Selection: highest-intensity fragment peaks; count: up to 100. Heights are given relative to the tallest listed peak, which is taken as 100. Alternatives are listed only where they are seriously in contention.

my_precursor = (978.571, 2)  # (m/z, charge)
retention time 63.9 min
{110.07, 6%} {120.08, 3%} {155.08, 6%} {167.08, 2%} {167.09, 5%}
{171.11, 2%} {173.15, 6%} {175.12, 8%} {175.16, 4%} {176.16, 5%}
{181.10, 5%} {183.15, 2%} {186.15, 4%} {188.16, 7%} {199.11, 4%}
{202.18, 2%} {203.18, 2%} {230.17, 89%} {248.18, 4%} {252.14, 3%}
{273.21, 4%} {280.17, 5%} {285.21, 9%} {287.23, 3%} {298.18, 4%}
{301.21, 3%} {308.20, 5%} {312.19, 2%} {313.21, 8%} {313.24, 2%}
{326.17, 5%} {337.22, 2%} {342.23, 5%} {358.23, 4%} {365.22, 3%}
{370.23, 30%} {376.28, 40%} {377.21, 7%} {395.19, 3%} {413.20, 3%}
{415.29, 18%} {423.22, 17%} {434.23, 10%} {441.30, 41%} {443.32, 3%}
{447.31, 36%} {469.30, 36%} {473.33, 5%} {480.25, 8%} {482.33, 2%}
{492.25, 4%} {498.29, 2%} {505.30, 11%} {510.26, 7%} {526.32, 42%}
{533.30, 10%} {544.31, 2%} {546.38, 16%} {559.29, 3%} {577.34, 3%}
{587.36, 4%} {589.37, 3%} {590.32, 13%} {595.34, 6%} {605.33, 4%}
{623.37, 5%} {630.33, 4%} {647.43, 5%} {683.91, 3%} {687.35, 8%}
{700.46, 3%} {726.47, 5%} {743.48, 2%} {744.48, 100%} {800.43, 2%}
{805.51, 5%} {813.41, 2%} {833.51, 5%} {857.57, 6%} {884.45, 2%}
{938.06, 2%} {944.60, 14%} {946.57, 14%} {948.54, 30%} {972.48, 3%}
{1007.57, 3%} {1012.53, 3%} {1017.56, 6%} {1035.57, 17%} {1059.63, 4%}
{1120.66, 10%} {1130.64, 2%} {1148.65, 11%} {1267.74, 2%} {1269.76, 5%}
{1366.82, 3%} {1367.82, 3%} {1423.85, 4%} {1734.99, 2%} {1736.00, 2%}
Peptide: [+229.1629]-M[+15.9949]GVGPPLDSIPTVAK[+229.1629]
Confidence: very high
Alternative assignments: none
PTMs: a TMT 6/10/11-plex tag on the N-terminus, oxidation on M1 and a TMT 6/10/11-plex tag on K15 | Formula: C82[13C]8H152N18[15N]2O25S | Calculated monoisotopic mass: 1955.1167 Da | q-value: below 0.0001 | Measured neutral mass: 1955.127 Da
Interpreted peaks: y1 at 376.28, y2 at 447.31, y3 at 546.38, y4 at 647.43, y5 at 744.48, y6 at 857.57, y7 at 944.60, y8 at 1059.63, y10 at 1269.76, y11 at 1366.82, y11(2+) at 683.91, y12 at 1423.85, b1 at 377.21, b2 at 434.23, b3 at 533.30, b4 at 590.32, b8 at 1012.53, y5-H2O at 726.47, b2-CH4SO at 370.23, b3-CH4SO at 469.30, b4-CH4SO at 526.32, b5-CH4SO at 623.37, b7-CH4SO at 833.51, b8-CH4SO at 948.54, b9-CH4SO at 1035.57, b10-CH4SO at 1148.65, a3 at 505.30, p-CH4SO(2+) at 946.57, internal-GPP at 252.14, internal-SIP-H2O at 280.17, internal-SIP at 298.18, internal-PPL at 308.20, internal-IPT at 312.19, internal-PLD at 326.17, internal-GPPL at 365.22, internal-PLDS at 413.20, internal-PPLD at 423.22, internal-PPLDS at 510.26, intact tag at 230.17, y11 iso1 at 1367.82

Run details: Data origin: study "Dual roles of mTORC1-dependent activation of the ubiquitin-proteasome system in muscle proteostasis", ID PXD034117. The sample was prepared from Mus musculus. Recorded for this sample: material: skeletal muscle. The digestion used trypsin. These spectra were measured on Q Exactive HF.